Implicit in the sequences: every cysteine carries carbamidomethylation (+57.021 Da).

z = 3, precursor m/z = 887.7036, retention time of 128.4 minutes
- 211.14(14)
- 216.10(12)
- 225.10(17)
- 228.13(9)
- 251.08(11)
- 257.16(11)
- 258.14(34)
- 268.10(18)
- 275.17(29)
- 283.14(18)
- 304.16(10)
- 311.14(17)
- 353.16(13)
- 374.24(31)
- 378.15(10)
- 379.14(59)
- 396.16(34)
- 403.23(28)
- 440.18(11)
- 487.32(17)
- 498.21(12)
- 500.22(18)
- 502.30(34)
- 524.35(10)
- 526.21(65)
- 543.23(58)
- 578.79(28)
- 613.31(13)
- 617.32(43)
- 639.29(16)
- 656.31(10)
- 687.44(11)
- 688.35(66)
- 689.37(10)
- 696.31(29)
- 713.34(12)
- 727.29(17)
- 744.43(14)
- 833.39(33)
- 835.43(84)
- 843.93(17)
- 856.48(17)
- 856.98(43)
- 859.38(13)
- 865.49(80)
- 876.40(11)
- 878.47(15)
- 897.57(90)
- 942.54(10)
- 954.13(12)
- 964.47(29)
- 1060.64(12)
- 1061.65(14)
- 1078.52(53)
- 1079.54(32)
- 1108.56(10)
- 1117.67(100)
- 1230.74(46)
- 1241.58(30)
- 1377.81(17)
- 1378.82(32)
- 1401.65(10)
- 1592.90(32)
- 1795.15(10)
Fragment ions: 304.16 y2, 403.23 y3, 502.30 y4, 617.32 y5, 688.35 y6, 835.43 y7, 964.47 y8, 1078.52 y9, 1241.58 y10, 311.14 b2, 440.18 b3, 727.29 b6, 283.14 a2
Top hit: YFEASEICEMCYNEFADVVER
Conf.: 0.99
Modifications: only the fixed ones; Monoisotopic mass: 2660.0869 Da; Explained intensity: 26%; Protein's organism: Nematostella vectensis; Precursor neutral mass: 2660.089 Da

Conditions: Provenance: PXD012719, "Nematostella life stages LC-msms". Source species: Nematostella vectensis. Digestion of the proteins employed trypsin. Spectra from Q Exactive, fragmentation method HCD.